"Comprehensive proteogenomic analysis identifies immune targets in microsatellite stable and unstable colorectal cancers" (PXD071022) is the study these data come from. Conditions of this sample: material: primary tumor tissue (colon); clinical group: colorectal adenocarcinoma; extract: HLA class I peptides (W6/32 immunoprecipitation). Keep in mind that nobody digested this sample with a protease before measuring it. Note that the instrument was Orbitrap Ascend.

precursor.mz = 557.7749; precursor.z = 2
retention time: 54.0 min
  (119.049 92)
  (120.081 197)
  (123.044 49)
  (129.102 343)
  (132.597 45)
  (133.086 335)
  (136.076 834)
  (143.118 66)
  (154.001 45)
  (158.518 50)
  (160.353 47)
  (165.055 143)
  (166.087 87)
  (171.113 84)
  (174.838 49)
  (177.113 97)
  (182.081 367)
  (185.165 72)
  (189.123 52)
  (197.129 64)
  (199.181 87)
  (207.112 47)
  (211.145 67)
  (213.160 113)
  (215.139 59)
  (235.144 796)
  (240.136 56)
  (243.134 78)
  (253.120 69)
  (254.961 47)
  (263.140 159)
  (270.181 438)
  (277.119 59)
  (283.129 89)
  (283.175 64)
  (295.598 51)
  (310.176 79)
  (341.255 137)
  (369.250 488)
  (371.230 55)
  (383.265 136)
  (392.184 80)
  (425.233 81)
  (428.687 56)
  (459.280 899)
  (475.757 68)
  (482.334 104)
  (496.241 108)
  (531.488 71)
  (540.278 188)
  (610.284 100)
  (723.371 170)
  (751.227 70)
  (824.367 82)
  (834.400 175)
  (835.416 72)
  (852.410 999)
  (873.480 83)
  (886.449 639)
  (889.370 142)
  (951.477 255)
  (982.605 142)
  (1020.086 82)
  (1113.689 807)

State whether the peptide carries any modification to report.
The answer is no.

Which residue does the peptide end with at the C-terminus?
Tyrosine, symbol Y.

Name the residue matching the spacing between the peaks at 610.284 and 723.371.
Gap 113.087: leucine or isoleucine (L/I), residue mass 113.084.

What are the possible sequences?
* YVEINGEKY (0.99)

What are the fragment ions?
y7 (852.410), Y immonium (136.076), a2 (235.144), y1 (182.081), y8 (951.477), y7-H2O (834.400), y6 (723.371), b2 (263.140), y4 (496.241), y5 (610.284), b3 (392.184), y2 (310.176)

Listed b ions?
b2 and b3.